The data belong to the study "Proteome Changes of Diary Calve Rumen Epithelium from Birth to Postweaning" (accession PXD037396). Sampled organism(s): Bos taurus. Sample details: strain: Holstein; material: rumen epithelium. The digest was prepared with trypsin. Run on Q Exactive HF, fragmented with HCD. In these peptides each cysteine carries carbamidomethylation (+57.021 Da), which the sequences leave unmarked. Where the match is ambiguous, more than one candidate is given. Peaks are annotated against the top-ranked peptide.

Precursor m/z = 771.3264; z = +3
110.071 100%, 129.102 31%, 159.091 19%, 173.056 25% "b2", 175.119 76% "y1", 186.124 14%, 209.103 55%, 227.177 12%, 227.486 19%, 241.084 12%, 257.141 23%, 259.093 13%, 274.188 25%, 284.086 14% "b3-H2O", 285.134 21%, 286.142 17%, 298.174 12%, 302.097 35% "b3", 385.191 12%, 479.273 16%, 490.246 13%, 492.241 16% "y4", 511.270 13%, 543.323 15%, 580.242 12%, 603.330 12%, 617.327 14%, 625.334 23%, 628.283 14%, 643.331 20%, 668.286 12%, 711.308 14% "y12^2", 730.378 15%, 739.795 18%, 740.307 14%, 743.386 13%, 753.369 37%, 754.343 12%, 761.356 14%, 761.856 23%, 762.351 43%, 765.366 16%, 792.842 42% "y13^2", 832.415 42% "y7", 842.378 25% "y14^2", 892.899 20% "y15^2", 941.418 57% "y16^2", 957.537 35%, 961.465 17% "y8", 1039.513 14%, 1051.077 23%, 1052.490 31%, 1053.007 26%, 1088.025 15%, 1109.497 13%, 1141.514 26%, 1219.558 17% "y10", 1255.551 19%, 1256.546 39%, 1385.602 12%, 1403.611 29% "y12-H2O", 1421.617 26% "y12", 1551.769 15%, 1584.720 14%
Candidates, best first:
- DGEEPTVYSDEEEPKDESTR (prob. 99%)
Modifications: none | Chemical formula: C94H142N24O44 | Precursor error: -1.6 ppm | Share of listed intensity explained: 30% | Order not fixed by the main ion series: D1-G2, S9-D10, P14-D16, E17-T19